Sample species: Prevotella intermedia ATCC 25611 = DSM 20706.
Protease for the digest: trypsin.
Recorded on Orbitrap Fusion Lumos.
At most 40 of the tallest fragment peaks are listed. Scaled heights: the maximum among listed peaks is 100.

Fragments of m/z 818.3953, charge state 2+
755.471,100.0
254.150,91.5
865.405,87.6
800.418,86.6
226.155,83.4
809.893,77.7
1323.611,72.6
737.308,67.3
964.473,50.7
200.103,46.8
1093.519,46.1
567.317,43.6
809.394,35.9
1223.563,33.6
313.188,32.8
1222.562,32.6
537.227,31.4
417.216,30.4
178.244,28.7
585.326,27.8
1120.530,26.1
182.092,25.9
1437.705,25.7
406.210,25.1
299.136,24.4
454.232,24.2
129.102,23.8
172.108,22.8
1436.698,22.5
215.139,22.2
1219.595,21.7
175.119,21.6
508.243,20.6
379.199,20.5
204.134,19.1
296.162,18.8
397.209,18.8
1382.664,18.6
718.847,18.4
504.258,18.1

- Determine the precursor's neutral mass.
  M = (m/z − 1.00728) × 2 = 1634.776 Da.

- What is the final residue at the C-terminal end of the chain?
  R, that is, arginine.

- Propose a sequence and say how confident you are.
  QALTEEVKAEC(+57.02)W(+15.99)R
Confidence: strong

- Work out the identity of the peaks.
  - y(1) +R, 175.119
- y(3) +C(+57.02)W(+15.99), 537.227
- y(5) +AE, 737.308
- y(6) +K, 865.405
- y(7) +V, 964.473
- y(8) +E, 1093.519
- y(9) +E, 1222.562
- y(10) +T, 1323.611
- y(11) +L, 1436.698
- y(11)^2, 718.847
- b(2) +QA, 200.103
- b(3) +L, 313.188
- b(2)-H2O, 182.092
- b(3)-NH3, 296.162
- b(4)-NH3, 397.209
- a(2), 172.108
- prec-H2O^2, 809.394
- prec-NH3^2, 809.893
- int. LT, 215.139
- y(9) 13C, 1223.563
- y(11) 13C, 1437.705

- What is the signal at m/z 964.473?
  m/z 964.473 is identified as y(7), representing the last 7 residues (VKAECWR), charge 1+.

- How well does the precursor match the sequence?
  Calculation gives m/z 818.3934, hence an error of +2.3 ppm.

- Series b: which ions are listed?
  b2 and b3.